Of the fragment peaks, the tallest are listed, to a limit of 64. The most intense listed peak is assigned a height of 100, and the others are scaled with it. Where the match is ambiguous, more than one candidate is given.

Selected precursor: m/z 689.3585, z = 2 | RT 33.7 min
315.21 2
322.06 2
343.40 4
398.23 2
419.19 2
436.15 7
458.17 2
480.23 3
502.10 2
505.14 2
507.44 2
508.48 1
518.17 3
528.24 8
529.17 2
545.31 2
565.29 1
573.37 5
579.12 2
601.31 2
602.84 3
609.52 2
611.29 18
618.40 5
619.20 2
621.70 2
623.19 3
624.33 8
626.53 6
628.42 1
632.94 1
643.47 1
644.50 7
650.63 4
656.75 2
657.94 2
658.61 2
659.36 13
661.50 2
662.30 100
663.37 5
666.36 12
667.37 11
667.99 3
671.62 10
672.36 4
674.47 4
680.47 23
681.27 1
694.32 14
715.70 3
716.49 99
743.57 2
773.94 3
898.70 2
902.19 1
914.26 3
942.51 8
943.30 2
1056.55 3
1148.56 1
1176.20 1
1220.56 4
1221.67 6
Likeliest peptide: (tmt)-LHVDPENFR, carrying a sodium ion in place of a proton (+21.982 Da) at an undetermined site, 0.90
Peak annotations: 436.15 -> y3+, 662.30 -> y5+, 518.17 -> y8++, 343.40 -> b1+, 480.23 -> b2+, 716.49 -> b4+, 942.51 -> b6+, 1056.55 -> b7+, 315.21 -> a1+, 680.47 -> precursor-H2O++, 663.37 -> y5+ 13C

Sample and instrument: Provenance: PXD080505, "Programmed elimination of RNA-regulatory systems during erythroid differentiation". The study's record names Homo sapiens and Mus musculus. The protease here was trypsin. Fragmentation = CID. The fragment scans are low resolution (about ±0.5 m/z).